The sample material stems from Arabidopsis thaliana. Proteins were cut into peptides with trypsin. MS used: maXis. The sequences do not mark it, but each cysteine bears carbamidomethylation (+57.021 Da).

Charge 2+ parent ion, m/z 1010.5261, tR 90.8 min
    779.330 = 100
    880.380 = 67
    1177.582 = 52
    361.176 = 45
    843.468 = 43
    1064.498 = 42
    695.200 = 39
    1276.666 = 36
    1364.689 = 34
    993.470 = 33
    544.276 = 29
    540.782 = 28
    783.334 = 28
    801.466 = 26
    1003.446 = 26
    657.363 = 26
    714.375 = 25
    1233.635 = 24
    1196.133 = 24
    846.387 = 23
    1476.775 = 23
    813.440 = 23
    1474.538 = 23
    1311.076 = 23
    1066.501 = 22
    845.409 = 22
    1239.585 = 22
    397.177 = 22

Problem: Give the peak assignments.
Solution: y7 779.33, y8 880.38, y11 1177.58, y3 361.18, b8 843.47, y10 1064.50, y12 1276.67, y9 993.47, b5 544.28, b6 657.36, y14 1476.78

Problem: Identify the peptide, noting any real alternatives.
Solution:
  MLADILSVLALTMSAEGER, secure, 99%

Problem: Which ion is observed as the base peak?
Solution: The peak at m/z 779.330 comes from y7, that is, the last 7 residues (MSAEGER), charge 1+.

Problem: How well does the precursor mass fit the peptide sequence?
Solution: The calculated m/z comes out at 1010.5263, for an error of -0.2 ppm.